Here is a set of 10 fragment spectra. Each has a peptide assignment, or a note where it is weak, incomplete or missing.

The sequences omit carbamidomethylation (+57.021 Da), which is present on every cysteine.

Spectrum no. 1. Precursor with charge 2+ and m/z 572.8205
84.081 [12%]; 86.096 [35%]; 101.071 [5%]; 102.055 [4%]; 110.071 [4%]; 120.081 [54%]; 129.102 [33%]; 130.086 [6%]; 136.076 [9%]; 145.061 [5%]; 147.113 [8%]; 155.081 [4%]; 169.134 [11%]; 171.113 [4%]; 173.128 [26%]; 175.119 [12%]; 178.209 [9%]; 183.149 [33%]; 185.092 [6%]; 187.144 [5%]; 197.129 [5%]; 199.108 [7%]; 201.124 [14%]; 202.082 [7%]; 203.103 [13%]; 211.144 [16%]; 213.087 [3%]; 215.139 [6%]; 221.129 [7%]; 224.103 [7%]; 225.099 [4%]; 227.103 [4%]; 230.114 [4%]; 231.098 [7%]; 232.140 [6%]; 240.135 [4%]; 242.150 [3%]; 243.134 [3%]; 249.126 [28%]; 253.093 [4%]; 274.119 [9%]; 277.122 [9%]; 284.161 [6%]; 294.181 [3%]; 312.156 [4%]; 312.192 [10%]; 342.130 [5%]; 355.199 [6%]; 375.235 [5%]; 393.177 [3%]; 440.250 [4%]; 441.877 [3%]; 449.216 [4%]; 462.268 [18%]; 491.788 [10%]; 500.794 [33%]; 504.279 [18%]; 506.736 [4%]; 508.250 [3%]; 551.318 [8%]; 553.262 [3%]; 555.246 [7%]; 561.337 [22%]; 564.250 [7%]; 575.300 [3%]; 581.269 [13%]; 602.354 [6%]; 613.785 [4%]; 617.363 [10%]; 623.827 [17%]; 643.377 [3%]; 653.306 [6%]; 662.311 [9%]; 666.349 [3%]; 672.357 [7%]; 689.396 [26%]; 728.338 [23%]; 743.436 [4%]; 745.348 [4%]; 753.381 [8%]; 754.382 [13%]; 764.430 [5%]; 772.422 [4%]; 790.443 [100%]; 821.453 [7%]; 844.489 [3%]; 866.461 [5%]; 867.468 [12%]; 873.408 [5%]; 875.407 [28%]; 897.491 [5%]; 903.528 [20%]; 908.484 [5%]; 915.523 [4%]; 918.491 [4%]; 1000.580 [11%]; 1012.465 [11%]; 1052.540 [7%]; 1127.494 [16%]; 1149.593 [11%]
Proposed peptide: [Acetyl]-TPITQVSSIR with an M+1 precursor - probable, 90%
Elemental formula: C49H86N14O17
Bond coverage: 8 of 9
Residues the ladder does not order: S8-I9
Interpreted peaks: 175.119 (y(1)); 375.235 (y(3)); 462.268 (y(4)); 561.337 (y(5)); 689.396 (y(6)); 790.443 (y(7)); 903.528 (y(8)); 1000.580 (y(9)); 500.794 (y(9)(2+)); 491.788 (y(9)-H2O(2+)); 294.181 (int. PIT-H2O); 312.192 (int. PIT); 440.250 (int. PITQ); 86.096 (Imm-L/I); 101.071 (Imm-Q)

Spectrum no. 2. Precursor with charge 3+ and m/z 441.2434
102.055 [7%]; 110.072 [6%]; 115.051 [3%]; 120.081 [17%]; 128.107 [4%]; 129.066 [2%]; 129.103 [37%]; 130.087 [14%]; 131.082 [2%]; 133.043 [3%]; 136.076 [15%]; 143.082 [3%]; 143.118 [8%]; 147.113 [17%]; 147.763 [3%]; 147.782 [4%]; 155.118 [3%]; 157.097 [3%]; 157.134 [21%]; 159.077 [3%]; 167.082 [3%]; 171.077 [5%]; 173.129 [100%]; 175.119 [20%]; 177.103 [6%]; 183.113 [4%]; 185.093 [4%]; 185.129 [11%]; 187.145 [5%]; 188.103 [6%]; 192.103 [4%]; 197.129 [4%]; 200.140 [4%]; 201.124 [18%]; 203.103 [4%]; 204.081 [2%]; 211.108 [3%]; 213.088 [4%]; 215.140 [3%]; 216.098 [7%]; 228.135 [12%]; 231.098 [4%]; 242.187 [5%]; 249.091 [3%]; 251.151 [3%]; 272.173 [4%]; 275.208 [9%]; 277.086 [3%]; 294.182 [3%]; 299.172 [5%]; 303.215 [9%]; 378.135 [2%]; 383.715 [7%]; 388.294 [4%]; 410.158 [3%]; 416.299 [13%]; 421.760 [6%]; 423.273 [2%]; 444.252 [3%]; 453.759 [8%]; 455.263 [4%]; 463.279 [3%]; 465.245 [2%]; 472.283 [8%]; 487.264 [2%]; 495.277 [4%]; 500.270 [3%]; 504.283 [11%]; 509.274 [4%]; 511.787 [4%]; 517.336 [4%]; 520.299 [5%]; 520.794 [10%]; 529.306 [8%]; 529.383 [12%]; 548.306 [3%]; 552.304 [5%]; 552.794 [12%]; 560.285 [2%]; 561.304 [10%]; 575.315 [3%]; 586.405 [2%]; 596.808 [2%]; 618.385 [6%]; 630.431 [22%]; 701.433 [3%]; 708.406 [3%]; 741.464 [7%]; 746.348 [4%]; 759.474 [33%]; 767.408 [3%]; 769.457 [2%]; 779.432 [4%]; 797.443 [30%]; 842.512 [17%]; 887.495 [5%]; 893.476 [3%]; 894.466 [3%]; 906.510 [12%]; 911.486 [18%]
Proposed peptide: SLNTM[Oxidation]ETLLKR - secure, 99%
Elemental formula: C55H100N16O19S
Bond coverage: 9 of 10
Residues the ladder does not order: S1-L2
Interpreted peaks: 175.119 (y(1)); 303.215 (y(2)); 416.299 (y(3)); 529.383 (y(4)); 630.431 (y(5)); 759.474 (y(6)); 906.510 (y(7)); 453.759 (y(7)(2+)); 504.283 (y(8)(2+)); 561.304 (y(9)(2+)); 201.124 (b(2)); 200.140 (y(3)-NH3(2+)); 741.464 (y(6)-H2O); 842.512 (y(7)-CH4SO); 421.760 (y(7)-CH4SO(2+)); 472.283 (y(8)-CH4SO(2+)); 495.277 (y(8)-H2O(2+)); 529.306 (y(9)-CH4SO(2+)); 552.304 (y(9)-H2O(2+)); 552.794 (y(9)-NH3(2+)); 183.113 (b(2)-H2O); 173.129 (a(2)); 378.135 (int. TM[Oxidation]E); 102.055 (Imm-E)

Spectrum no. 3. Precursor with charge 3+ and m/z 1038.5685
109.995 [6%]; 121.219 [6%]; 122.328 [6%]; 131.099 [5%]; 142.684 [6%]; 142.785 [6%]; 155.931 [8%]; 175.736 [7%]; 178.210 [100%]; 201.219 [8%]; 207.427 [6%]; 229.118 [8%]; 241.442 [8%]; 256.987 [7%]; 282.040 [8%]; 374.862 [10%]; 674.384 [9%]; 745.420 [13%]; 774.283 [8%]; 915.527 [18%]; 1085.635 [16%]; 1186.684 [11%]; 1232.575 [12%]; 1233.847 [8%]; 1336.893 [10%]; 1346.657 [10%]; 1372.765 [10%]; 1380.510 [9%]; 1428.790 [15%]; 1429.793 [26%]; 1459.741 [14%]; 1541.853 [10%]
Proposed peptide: unknown

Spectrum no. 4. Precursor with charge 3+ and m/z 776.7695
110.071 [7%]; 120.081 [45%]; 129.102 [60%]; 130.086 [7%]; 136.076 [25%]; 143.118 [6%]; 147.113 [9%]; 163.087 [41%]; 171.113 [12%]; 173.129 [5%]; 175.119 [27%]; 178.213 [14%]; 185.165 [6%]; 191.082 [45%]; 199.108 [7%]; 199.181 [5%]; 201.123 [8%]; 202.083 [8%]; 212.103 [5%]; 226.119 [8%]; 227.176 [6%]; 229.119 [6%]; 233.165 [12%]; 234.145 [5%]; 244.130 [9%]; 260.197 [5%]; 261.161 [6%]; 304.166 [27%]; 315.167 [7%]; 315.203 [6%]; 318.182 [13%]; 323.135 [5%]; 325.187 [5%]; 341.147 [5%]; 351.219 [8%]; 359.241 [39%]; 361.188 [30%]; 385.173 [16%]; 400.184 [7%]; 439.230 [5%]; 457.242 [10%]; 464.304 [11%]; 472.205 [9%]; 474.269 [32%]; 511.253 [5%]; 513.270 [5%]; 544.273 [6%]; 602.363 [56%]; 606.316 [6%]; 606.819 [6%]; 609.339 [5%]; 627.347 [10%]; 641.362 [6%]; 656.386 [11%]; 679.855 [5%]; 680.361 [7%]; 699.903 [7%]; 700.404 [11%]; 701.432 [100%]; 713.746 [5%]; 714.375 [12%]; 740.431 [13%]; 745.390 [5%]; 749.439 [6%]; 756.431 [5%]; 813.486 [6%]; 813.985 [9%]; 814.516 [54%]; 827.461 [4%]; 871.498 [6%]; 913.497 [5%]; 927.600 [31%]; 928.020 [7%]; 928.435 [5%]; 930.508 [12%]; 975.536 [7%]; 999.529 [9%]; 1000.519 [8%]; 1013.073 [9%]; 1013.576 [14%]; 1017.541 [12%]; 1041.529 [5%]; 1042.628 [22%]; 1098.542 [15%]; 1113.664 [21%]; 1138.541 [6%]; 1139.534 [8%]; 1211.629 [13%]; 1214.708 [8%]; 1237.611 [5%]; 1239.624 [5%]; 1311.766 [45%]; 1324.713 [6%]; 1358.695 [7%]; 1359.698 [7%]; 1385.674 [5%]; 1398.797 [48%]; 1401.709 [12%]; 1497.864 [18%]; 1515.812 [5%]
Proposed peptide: [Acetyl]-FLGLN[Deamidated]DKVSPTADLIVKDAIR - favoured, 80% or [Acetyl]-FLGLNDKVSPTADLIVKDAIR with an M+1 precursor - outside chance, 15%
Interpreted peaks under the best match: 175.119 (y(1)); 359.241 (y(3)); 474.269 (y(4)); 602.363 (y(5)); 701.432 (y(6)); 351.219 (y(6)(2+)); 814.516 (y(7)); 927.600 (y(8)); 464.304 (y(8)(2+)); 1042.628 (y(9)); 1113.664 (y(10)); 1214.708 (y(11)); 1311.766 (y(12)); 656.386 (y(12)(2+)); 1398.797 (y(13)); 699.903 (y(13)(2+)); 1497.864 (y(14)); 749.439 (y(14)(2+)); 813.486 (y(15)(2+)); 713.746 (y(20)(3+)); 928.020 (b(17)(2+)); 457.242 (y(4)-NH3); 740.431 (y(14)-H2O(2+)); 143.118 (int. LG-CO); 171.113 (int. LG); 199.108 (int. PT); 199.181 (int. LI-CO); 201.123 (int. LN[Deamidated]-CO); 227.176 (int. LI); 229.119 (int. LN[Deamidated]); 244.130 (int. DK); 315.167 (int. KDA); 315.203 (int. KVS); 385.173 (int. PTAD); 120.081 (Imm-F); 700.404 (y(13)(2+) M+1); 813.985 (y(15)(2+) M+1)

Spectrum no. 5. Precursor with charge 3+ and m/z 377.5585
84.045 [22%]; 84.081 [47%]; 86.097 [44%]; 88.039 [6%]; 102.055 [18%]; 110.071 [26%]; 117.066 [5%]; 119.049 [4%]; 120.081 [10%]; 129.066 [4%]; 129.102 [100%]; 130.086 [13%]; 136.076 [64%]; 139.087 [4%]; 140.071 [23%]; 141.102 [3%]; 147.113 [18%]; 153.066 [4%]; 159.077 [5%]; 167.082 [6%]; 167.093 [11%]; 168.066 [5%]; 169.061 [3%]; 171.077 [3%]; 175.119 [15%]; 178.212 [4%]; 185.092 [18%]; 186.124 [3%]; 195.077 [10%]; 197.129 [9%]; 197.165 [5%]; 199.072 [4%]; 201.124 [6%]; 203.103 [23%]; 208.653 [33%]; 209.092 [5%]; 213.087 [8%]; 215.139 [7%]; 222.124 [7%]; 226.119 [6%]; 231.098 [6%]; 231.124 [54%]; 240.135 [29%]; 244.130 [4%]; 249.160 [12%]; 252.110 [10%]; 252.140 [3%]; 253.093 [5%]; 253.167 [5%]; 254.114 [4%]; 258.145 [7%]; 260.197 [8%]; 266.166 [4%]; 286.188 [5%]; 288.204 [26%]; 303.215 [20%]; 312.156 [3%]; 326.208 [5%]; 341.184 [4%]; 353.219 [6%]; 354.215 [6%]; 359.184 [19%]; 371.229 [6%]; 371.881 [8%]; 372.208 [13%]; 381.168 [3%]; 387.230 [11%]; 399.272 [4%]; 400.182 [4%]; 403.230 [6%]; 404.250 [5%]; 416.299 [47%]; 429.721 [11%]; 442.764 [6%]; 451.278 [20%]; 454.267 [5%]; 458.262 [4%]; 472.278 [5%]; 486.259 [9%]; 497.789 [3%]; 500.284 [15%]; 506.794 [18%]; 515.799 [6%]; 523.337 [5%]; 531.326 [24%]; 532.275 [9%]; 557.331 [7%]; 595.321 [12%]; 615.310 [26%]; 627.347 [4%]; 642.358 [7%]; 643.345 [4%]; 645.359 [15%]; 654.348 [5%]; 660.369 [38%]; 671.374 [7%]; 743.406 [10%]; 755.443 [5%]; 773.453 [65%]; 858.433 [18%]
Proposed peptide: KEIDLN[Deamidated]IRK with an M+1 precursor - secure, 99%
Elemental formula: C49H88N14O16
Bond coverage: 7 of 8
Residues the ladder does not order: K1-E2
Interpreted peaks: 147.113 (y(1)); 303.215 (y(2)); 416.299 (y(3)); 208.653 (y(3)(2+)); 531.326 (y(4)); 266.166 (y(4)(2+)); 258.145 (b(2)); 371.229 (b(3)); 486.259 (b(4)); 129.102 (y(1)-H2O); 130.086 (y(1)-NH3); 286.188 (y(2)-NH3); 399.272 (y(3)-NH3); 240.135 (b(2)-H2O); 353.219 (b(3)-H2O); 458.262 (a(4)); 84.045 (Imm-E-H2O); 84.081 (Imm-K-NH3); 86.097 (Imm-L/I); 88.039 (Imm-D); 102.055 (Imm-E)

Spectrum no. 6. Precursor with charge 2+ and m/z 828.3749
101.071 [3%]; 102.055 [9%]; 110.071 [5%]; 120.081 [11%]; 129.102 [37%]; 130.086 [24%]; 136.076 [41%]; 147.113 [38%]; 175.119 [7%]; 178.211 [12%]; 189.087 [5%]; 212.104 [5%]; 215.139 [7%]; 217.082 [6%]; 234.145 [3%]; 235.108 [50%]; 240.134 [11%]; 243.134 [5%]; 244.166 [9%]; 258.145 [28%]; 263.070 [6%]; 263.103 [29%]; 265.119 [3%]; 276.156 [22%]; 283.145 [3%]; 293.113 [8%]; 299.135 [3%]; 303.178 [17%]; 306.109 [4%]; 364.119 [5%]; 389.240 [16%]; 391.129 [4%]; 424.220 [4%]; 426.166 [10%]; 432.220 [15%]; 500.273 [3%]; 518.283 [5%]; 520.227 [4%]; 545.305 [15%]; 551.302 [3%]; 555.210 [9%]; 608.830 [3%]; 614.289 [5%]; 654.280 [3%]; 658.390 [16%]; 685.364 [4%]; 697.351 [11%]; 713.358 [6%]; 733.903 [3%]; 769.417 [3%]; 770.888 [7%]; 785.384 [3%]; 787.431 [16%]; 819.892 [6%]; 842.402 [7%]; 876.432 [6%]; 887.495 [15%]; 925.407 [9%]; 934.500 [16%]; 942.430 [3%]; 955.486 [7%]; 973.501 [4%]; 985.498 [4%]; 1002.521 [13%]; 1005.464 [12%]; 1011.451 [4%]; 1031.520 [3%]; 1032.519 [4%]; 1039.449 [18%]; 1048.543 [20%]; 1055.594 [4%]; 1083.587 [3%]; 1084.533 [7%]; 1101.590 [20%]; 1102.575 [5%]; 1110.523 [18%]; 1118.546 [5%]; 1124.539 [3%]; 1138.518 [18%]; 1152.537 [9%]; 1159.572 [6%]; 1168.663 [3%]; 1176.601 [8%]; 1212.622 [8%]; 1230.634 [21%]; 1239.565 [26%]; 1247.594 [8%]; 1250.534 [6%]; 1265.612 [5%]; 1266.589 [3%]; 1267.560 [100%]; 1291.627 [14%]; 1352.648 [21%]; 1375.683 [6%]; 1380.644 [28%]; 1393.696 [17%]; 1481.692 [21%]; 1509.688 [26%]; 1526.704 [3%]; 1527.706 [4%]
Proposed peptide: SEM[Oxidation]DQNFEIIEQR with an M+1 precursor - secure, 99%
Elemental formula: C68H107N19O27S
Bond coverage: 11 of 12
Residues the ladder does not order: S1-E2
Interpreted peaks: 175.119 (y(1)); 303.178 (y(2)); 432.220 (y(3)); 545.305 (y(4)); 658.390 (y(5)); 787.431 (y(6)); 934.500 (y(7)); 1048.543 (y(8)); 1176.601 (y(9)); 1291.627 (y(10)); 217.082 (b(2)); 364.119 (b(3)); 769.417 (y(6)-H2O); 1031.520 (y(8)-NH3); 1159.572 (y(9)-NH3); 189.087 (a(2)); 101.071 (Imm-Q); 102.055 (Imm-E); 120.081 (Imm-F); 1032.519 (y(8)-NH3 M+1)

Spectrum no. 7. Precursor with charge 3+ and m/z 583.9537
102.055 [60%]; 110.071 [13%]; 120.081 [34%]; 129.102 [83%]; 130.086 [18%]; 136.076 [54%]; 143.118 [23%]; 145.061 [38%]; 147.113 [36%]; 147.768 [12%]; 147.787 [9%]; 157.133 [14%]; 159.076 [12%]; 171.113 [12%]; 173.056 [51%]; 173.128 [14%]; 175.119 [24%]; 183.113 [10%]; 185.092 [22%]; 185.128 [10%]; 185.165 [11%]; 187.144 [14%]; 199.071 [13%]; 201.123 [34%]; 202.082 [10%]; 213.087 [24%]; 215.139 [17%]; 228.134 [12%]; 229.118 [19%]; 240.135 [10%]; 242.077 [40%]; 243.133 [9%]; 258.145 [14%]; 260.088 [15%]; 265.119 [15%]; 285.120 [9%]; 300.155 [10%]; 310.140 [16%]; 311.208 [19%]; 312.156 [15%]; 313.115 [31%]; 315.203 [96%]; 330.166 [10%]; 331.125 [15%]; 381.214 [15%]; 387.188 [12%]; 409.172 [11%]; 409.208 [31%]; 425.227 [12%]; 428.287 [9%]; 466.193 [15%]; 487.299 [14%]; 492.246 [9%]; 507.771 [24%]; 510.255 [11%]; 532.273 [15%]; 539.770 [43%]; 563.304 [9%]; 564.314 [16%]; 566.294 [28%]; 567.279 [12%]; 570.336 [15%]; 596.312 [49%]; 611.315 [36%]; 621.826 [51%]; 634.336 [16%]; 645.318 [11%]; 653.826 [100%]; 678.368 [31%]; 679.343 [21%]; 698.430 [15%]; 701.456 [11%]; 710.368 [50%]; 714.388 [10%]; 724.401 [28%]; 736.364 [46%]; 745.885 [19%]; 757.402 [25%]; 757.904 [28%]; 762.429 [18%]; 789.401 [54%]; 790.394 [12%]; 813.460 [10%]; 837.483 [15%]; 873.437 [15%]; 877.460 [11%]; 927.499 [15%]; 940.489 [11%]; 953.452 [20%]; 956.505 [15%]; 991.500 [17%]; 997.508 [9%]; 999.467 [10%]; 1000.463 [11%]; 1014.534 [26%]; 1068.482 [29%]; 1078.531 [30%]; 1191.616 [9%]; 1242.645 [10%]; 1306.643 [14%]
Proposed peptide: [Acetyl]-ESAIDLSNDKM[Oxidation]ALQR with an M+1 precursor - secure, 99%
Elemental formula: C71H121N21O28S
Bond coverage: 12 of 14
Residues the ladder does not order: A12-Q14
Interpreted peaks: 175.119 (y(1)); 487.299 (y(4)); 634.336 (y(5)); 762.429 (y(6)); 877.460 (y(7)); 991.500 (y(8)); 1078.531 (y(9)); 539.770 (y(9)(2+)); 1191.616 (y(10)); 596.312 (y(10)(2+)); 1306.643 (y(11)); 653.826 (y(11)(2+)); 710.368 (y(12)(2+)); 745.885 (y(13)(2+)); 789.401 (y(14)(2+)); 570.336 (y(5)-CH4SO); 698.430 (y(6)-CH4SO); 813.460 (y(7)-CH4SO); 927.499 (y(8)-CH4SO); 1014.534 (y(9)-CH4SO); 507.771 (y(9)-CH4SO(2+)); 564.314 (y(10)-CH4SO(2+)); 1242.645 (y(11)-CH4SO); 621.826 (y(11)-CH4SO(2+)); 645.318 (y(11)-NH3(2+)); 678.368 (y(12)-CH4SO(2+)); 757.402 (y(14)-CH4SO(2+)); 300.155 (int. AID); 387.188 (int. SAID); 102.055 (Imm-E); 757.904 (y(14)-CH4SO(2+) M+1)

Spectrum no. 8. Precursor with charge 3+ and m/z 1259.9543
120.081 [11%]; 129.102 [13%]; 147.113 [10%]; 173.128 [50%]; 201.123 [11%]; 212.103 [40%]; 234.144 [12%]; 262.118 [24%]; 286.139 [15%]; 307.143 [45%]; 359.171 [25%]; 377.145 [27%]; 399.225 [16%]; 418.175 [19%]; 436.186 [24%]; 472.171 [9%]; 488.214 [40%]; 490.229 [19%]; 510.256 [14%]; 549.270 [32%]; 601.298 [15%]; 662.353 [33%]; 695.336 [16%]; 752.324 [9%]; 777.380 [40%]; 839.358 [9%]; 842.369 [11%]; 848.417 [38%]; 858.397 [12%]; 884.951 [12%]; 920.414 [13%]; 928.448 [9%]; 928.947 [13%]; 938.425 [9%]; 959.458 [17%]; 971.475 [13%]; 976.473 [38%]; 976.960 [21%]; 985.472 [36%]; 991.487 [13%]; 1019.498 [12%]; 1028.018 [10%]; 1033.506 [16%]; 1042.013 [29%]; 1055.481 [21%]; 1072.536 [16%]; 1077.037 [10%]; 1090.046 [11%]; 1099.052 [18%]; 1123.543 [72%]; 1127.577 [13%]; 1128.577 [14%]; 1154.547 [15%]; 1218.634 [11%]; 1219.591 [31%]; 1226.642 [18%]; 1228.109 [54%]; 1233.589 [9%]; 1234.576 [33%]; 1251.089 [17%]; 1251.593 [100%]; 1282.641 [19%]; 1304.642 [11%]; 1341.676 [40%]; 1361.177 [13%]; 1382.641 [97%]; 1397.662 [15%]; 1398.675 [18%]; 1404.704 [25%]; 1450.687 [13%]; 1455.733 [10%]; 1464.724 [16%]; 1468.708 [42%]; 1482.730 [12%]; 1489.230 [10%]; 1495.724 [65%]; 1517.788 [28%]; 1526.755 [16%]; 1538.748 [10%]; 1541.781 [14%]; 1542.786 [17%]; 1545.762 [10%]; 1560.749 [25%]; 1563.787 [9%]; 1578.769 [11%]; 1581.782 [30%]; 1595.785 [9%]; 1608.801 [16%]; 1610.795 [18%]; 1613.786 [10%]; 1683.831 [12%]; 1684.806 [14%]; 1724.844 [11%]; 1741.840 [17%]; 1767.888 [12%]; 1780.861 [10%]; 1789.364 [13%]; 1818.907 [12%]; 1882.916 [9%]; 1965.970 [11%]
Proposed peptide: SIPNFEIQELRVDGGASQNNLLMQFQADLLECK - secure, 99%
Elemental formula: C163H261N45O54S2
Bond coverage: 19 of 32
Residues the ladder does not order: S1-I2, P3-N4, F5-E6, Q8-D13, G14-Q18
Interpreted peaks: 147.113 (y(1)); 307.143 (y(2)); 436.186 (y(3)); 549.270 (y(4)); 662.353 (y(5)); 777.380 (y(6)); 848.417 (y(7)); 976.473 (y(8)); 1123.543 (y(9)); 1251.593 (y(10)); 1382.641 (y(11)); 1495.724 (y(12)); 1608.801 (y(13)); 1489.230 (y(26)(2+)); 1545.762 (y(27)(2+)); 1683.831 (y(29)(2+)); 1789.364 (y(31)(2+)); 201.123 (b(2)); 1541.781 (b(13)); 971.475 (b(18)(2+)); 129.102 (y(1)-H2O); 418.175 (y(3)-H2O); 959.458 (y(8)-NH3); 1233.589 (y(10)-H2O); 1234.576 (y(10)-NH3); 1780.861 (y(31)-NH3(2+)); 1581.782 (b(14)-NH3); 1019.498 (b(19)-H2O(2+)); 173.128 (a(2)); 212.103 (int. PN); 262.118 (int. NF); 359.171 (int. PNF); 488.214 (int. PNFE); 601.298 (int. PNFEI); 120.081 (Imm-F); 1542.786 (b(13) M+1)

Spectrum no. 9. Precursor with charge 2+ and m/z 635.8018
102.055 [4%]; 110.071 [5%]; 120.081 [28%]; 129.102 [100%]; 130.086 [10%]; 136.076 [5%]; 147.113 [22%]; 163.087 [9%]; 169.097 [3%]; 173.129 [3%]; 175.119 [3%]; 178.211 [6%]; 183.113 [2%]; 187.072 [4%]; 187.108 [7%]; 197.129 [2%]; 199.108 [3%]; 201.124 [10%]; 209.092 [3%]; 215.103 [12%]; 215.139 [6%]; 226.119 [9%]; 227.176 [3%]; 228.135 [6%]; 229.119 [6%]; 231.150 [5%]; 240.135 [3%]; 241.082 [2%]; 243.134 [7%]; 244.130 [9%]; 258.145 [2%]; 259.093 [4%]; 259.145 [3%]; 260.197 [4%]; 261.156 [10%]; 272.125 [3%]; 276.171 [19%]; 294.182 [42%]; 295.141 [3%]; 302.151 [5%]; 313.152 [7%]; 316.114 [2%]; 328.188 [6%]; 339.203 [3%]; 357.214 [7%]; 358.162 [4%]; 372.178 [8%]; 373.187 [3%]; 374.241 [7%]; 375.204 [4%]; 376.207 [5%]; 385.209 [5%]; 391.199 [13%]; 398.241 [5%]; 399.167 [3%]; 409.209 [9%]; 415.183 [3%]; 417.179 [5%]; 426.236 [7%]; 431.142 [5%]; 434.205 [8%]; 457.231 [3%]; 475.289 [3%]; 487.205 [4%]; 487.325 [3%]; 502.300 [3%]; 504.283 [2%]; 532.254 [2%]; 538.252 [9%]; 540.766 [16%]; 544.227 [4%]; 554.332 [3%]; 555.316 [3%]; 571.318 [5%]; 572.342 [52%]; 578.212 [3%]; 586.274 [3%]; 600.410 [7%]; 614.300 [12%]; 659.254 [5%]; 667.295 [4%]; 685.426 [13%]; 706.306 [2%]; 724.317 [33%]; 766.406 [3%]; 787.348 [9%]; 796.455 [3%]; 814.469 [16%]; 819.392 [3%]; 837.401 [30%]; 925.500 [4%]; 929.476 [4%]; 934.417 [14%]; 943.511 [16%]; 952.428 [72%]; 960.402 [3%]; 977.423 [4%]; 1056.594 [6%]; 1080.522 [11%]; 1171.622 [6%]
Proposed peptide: [Acetyl]-FKDLGEEN[Deamidated]FK with an M+1 precursor - probable, 90%
Elemental formula: C58H84N12O20
Bond coverage: 9 of 9
Residues the ladder does not order: none
Interpreted peaks: 147.113 (y(1)); 294.182 (y(2)); 409.209 (y(3)); 538.252 (y(4)); 667.295 (y(5)); 724.317 (y(6)); 837.401 (y(7)); 952.428 (y(8)); 1080.522 (y(9)); 540.766 (y(9)(2+)); 129.102 (y(1)-H2O); 130.086 (y(1)-NH3); 276.171 (y(2)-H2O); 391.199 (y(3)-H2O); 706.306 (y(6)-H2O); 819.392 (y(7)-H2O); 934.417 (y(8)-H2O); 532.254 (y(9)-NH3(2+)); 316.114 (int. GEE); 357.214 (int. KDL); 415.183 (int. DLGE); 431.142 (int. GEEN[Deamidated]); 102.055 (Imm-E); 120.081 (Imm-F)

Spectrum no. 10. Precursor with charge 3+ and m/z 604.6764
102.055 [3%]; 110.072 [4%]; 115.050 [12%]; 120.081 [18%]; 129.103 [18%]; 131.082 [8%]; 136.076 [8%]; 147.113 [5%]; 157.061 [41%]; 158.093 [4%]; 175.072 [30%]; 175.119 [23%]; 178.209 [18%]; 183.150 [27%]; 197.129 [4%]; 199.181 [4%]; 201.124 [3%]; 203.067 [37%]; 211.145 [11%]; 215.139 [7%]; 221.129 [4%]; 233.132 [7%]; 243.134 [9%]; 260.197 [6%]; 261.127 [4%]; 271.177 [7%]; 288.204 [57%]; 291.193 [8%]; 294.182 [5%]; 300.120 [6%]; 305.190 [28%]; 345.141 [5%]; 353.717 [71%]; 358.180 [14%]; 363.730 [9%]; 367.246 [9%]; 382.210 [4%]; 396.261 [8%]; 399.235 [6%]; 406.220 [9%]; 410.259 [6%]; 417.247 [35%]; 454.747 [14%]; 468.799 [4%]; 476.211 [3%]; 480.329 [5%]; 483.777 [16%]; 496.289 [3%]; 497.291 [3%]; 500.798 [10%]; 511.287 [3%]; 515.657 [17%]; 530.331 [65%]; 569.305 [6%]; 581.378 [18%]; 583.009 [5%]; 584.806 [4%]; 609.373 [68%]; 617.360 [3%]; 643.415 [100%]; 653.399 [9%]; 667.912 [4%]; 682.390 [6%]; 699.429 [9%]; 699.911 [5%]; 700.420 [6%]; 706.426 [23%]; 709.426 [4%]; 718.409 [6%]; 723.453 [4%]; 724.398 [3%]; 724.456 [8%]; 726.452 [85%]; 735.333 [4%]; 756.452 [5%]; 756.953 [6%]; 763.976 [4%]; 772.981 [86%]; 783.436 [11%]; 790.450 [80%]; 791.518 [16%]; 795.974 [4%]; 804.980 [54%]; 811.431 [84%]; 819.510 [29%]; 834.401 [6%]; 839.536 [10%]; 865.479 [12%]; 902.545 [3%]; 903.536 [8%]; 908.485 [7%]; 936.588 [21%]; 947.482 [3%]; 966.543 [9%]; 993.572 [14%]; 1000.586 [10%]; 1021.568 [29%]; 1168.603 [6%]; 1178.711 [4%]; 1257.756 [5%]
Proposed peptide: SDPIRLEPIM[Oxidation]LLEIR with an M+1 precursor - secure, 99%
Elemental formula: C80H139N21O24S
Bond coverage: 13 of 14
Residues the ladder does not order: S1-D2
Interpreted peaks: 175.119 (y(1)); 288.204 (y(2)); 417.247 (y(3)); 530.331 (y(4)); 643.415 (y(5)); 790.450 (y(6)); 903.536 (y(7)); 1000.586 (y(8)); 500.798 (y(8)(2+)); 699.911 (y(11)(2+)); 756.452 (y(12)(2+)); 804.980 (y(13)(2+)); 203.067 (b(2)); 300.120 (b(3)); 569.305 (b(5)); 682.390 (b(6)); 811.431 (b(7)); 406.220 (b(7)(2+)); 908.485 (b(8)); 454.747 (b(8)(2+)); 1021.568 (b(9)); 511.287 (b(9)(2+)); 1168.603 (b(10)); 584.806 (b(10)(2+)); 158.093 (y(1)-NH3); 271.177 (y(2)-NH3); 399.235 (y(3)-H2O); 726.452 (y(6)-CH4SO); 839.536 (y(7)-CH4SO); 936.588 (y(8)-CH4SO); 468.799 (y(8)-CH4SO(2+)); 1178.711 (y(10)-CH4SO); 667.912 (y(11)-CH4SO(2+)); 724.456 (y(12)-CH4SO(2+)); 772.981 (y(13)-CH4SO(2+)); 795.974 (y(13)-H2O(2+)); 175.072 (a(2)); 783.436 (a(7)); 993.572 (a(9)); 583.009 (precursor-CH4SO(3+)); 183.150 (int. PI-CO); 211.145 (int. PI); 215.139 (int. LE-CO); 233.132 (int. IM[Oxidation]-CO); 243.134 (int. LE); 261.127 (int. IM[Oxidation]); 358.180 (int. PIM[Oxidation]); 367.246 (int. PIR); 480.329 (int. PIRL); 496.289 (int. RLEP); 609.373 (int. PIRLE); 706.426 (int. PIRLEP); 102.055 (Imm-E); 700.420 (y(11)(2+) M+1); 756.953 (y(12)(2+) M+1)

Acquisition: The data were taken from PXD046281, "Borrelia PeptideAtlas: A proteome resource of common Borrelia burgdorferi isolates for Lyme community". Origin (species): Borreliella burgdorferi.